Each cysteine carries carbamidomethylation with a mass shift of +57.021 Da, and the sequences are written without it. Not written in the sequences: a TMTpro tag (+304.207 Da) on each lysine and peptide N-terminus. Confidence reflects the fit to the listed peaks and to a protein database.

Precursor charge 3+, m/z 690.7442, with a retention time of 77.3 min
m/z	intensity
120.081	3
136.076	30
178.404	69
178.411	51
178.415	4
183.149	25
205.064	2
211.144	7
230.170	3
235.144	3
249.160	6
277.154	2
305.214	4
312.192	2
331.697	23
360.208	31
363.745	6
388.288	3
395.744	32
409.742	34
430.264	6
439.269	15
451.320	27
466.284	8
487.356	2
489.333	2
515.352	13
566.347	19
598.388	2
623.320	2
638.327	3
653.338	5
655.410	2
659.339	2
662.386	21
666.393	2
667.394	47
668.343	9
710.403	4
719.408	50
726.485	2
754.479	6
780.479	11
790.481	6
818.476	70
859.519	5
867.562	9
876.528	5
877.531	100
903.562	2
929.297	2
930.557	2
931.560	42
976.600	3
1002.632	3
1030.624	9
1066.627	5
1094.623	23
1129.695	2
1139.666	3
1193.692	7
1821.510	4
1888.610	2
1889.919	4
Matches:
  PLM[Oxidation]GVIYVPLTDK, 0.99
PTMs: oxidation on M3
Formula: C84[13C]14H162N16[15N]4O25S
Theoretical neutral mass: 2069.2092 Da
Precursor error: +0.8 ppm
Intensity explained: 64%
Bonds covered: 11 of 12
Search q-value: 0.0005
Measured neutral mass: 2069.211 Da
Fragment matches: 877.531 -> y5, 818.476 -> b5, 719.408 -> b4, 667.394 -> y3, 931.560 -> b6, 136.076 -> Y immonium, 451.320 -> y1, 183.149 -> int(PL-CO), 1094.623 -> b7, 662.386 -> b3, 566.347 -> y2, 439.269 -> y5²⁺, 515.352 -> b2, 780.479 -> y4, 1030.624 -> b7-CH4SO, 867.562 -> b6-CH4SO, 1193.692 -> b8, 211.144 -> int(PL), 754.479 -> b5-CH4SO, 430.264 -> y5-H2O²⁺, 790.481 -> a5, 249.160 -> int(IY-CO), 859.519 -> y5-H2O, 1066.627 -> a7, 305.214 -> intact tag, 976.600 -> y6, 1139.666 -> y7, 903.562 -> a6, 598.388 -> b3-CH4SO, 1129.695 -> b8-CH4SO, 277.154 -> int(IY), 487.356 -> a2, 655.410 -> b4-CH4SO, 312.192 -> int(PLT), 205.064 -> int(M[Oxidation]G)

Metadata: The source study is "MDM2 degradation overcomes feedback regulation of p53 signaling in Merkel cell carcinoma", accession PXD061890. Sample organism: Homo sapiens. The digestion used trypsin. Fragmentation: HCD; instrument: Orbitrap Fusion Lumos.